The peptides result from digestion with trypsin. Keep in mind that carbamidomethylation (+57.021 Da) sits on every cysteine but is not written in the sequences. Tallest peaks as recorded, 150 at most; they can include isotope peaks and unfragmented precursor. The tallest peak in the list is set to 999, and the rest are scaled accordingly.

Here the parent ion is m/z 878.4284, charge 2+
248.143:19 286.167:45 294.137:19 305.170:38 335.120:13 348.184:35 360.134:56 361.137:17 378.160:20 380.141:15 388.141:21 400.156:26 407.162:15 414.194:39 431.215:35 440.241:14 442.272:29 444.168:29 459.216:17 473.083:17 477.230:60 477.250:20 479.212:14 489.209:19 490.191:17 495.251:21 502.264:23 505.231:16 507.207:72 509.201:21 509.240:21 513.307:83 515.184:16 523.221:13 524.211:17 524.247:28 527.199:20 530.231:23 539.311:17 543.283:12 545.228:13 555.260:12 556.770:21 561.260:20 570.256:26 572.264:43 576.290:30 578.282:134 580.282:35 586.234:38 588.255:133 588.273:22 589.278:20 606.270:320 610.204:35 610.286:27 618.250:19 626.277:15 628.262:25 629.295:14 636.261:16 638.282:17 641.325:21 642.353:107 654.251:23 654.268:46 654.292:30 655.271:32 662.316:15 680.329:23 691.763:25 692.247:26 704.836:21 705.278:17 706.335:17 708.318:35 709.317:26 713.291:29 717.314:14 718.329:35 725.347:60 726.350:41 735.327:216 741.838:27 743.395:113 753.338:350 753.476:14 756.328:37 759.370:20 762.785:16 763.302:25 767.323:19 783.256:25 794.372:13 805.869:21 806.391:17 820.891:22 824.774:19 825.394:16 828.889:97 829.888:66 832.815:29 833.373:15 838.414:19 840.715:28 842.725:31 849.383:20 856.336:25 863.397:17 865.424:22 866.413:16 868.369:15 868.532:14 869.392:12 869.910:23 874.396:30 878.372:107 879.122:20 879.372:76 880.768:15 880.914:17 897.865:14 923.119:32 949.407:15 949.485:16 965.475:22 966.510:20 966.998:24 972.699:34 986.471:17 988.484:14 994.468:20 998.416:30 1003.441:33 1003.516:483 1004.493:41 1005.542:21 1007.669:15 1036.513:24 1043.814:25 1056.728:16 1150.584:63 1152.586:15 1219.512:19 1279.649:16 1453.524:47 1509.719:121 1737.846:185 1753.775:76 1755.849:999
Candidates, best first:
* VFTEEFPYTEARPAV (99%)
Monoisotopic mass: 1754.8516 Da | Error: -5.3 ppm | Bond coverage: 10 of 14 | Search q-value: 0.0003 | Observed mass: 1754.842 Da
Marked peaks: 442.272 is y4; 513.307 is y5; 642.353 is y6; 743.395 is y7; 1003.516 is y9; 502.264 is y9 2+; 1150.584 is y10; 704.836 is y12 2+; 1509.719 is y13; 828.889 is y14 2+; 348.184 is b3; 477.230 is b4; 606.270 is b5; 753.338 is b6; 986.471 is y9-NH3; 459.216 is b4-H2O; 588.273 is b5-H2O; 735.327 is b6-H2O; 725.347 is a6; 869.910 is parent-NH3 2+; 1755.849 is parent; 360.134 is int TEE; 378.160 is int FTE; 507.207 is int FTEE; 361.137 is int TEE 13C; 726.350 is a6 13C